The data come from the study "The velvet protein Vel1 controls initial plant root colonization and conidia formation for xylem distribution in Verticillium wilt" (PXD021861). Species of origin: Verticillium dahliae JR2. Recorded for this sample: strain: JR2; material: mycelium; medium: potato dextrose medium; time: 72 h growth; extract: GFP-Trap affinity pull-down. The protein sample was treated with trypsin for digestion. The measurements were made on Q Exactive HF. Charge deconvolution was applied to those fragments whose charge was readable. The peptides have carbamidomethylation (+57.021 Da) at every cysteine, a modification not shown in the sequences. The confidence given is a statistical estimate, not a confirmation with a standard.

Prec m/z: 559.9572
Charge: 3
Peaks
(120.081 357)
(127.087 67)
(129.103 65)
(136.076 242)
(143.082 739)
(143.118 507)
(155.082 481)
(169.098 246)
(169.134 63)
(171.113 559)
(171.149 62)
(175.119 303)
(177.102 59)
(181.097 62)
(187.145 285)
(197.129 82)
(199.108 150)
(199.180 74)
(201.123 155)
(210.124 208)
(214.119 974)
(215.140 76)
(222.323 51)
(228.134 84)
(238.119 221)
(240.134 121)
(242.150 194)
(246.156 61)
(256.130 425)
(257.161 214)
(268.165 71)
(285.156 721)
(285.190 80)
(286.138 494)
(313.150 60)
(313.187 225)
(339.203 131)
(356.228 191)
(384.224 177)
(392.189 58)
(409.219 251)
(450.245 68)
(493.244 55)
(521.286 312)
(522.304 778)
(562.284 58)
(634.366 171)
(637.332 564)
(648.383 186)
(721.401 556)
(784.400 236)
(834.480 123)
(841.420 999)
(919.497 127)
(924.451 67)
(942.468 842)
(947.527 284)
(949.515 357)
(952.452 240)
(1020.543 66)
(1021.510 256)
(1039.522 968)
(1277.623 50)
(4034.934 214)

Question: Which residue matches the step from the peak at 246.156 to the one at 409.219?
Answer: With a residue mass of 163.063, tyrosine (Y) matches the gap of 163.063.

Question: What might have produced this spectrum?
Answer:
* AAAAVPGTPTGFDLYAR - 99%

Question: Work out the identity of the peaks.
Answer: 175.119 (y1), 246.156 (y2), 409.219 (y3), 522.304 (y4), 637.332 (y5), 784.400 (y6), 841.420 (y7), 942.468 (y8), 1039.522 (y9), 143.082 (b2), 214.119 (b3), 285.156 (b4), 384.224 (b5), 392.189 (y3-17), 924.451 (y8-18), 1021.510 (y9-18), 1277.623 (y12-17), 257.161 (a4), 356.228 (a5), 127.087 (internal-PG-28), 143.118 (internal-AV-28), 155.082 (internal-PG), 169.134 (internal-VP-28), 171.113 (internal-AV), 181.097 (internal-TP-18), 197.129 (internal-VP), 199.108 (internal-TP), 238.119 (internal-PGT-18), 242.150 (internal-AAV), 256.130 (internal-PGT), 268.165 (internal-AVP), 313.187 (internal-AAAV), 339.203 (internal-AAVP), 120.081 (imm(F)), 136.076 (imm(Y))

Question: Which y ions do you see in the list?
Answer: y1, y2, y3, y4, y5, y6, y7, y8 and y9.

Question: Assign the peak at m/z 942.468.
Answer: What appears at m/z 942.468 is y8, namely the last 8 residues (TGFDLYAR), charge 1+.